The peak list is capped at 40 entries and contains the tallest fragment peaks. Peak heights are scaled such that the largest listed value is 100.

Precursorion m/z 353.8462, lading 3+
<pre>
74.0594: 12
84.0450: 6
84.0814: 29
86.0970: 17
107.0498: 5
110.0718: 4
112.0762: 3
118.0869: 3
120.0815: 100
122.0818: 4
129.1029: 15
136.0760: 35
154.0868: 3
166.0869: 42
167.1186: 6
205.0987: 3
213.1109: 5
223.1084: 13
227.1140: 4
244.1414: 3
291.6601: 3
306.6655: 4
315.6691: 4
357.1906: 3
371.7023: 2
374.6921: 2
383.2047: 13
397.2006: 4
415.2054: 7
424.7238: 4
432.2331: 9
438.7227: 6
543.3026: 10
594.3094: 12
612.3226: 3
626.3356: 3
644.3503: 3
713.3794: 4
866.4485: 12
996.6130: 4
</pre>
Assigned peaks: 166.09 (y1 +F), 244.14 (b2 +SR), 415.21 (b4 +NG), 543.30 (b5 +K), 315.67 (b6++ +S), 397.20 (b7++ +Y), 227.11 (b2-NH3), 612.32 (b6-H2O), 306.67 (b6-H2O++), 438.72 (b8-H2O++), 74.06 (immonium T), 84.08 (immonium K-NH3), 120.08 (immonium F), 136.08 (immonium Y)
Suggested sequence: SRNGKSYTF - 0.99
Mods: none | Precursor mass error: +2.1 ppm | Neutral mass: 1058.517 Da

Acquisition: The material is from Homo sapiens. Recorded for this sample: extract: MHC class I immunoprecipitated peptides. Measurement was carried out with no protease digestion. Spectrometer: orbitrap.